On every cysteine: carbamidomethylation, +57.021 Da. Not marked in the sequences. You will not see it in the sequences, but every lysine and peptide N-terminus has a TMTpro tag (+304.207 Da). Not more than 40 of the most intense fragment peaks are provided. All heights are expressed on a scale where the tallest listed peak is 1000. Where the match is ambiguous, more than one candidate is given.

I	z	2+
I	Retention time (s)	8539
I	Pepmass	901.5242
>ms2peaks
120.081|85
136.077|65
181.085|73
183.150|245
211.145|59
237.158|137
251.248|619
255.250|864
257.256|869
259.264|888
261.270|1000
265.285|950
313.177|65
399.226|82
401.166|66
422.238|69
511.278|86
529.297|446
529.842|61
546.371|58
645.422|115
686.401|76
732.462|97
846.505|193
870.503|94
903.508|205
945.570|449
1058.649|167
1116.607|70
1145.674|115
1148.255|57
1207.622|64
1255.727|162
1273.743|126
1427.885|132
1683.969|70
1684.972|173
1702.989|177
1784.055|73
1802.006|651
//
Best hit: LQVSNVLSQPLTQA - very strong
Elemental formula: C73[13C]7H137N19[15N]2O25 | Protein: Dolichyl-diphosphooligosaccharide--protein glycosyltransferase subunit 2 (Rpn2, A0A9J7G620) | Location: 290-303 | Species: Cricetulus griseus | Precursor neutral mass: 1801.034 Da | Order not fixed by the main ion series: L1-V3, P10-A14
Fragment assignments:
mz,ion
945.570,b6+
529.297,y5+
846.505,b5+
1058.649,b7+
1255.727,b9-H2O+
1273.743,b9+
1145.674,b8+
645.422,b3+
732.462,b4+
511.278,y5-H2O+

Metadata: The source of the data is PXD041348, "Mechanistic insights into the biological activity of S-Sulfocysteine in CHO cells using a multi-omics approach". The sample was obtained from Cricetulus griseus. Recorded for this sample: run type: fraction series; strain: CHO-K1 GS; material: cells; extract: tryptic peptides, high pH reversed-phase fraction; fraction: fraction 4. Proteins were subjected to digestion with trypsin. The data come from timsTOF Pro.